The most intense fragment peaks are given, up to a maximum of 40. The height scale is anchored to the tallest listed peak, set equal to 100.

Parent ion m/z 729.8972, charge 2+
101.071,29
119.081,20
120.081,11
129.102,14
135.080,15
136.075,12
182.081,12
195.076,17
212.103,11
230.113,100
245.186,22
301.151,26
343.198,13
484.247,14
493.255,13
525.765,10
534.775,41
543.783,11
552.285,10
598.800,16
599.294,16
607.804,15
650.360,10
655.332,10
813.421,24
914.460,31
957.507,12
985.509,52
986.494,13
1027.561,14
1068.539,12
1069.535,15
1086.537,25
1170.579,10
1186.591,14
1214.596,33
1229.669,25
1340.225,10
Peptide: TQALDRQTATQLL
Estimated confidence: 0.99
PTMs: none
Theoretical neutral mass: 1457.7838 Da
Organism: Homo sapiens
Residues the ladder does not order: T1-Q2, L4-Q7
Labelled peaks: 245.19 y2 +LL, 1229.67 y11, 230.11 b2 +TQ, 301.15 b3 +A, 813.42 b7, 914.46 b8 +T, 985.51 b9 +A, 493.26 b9++, 1086.54 b10 +T, 543.78 b10++, 1214.60 b11 +Q, 607.80 b11++, 1027.56 y9-H2O, 212.10 b2-H2O, 484.25 b9-H2O++, 1068.54 b10-H2O, 1069.54 b10-NH3, 534.78 b10-H2O++, 598.80 b11-H2O++, 599.29 b11-NH3++, 957.51 a9, 343.20 int TQL, 101.07 immonium Q

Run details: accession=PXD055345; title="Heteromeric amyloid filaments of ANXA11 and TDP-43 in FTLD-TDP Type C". organism=Homo sapiens. Proteins were proteolysed with chymotrypsin. Spectra from Q Exactive Plus, fragmentation method HCD.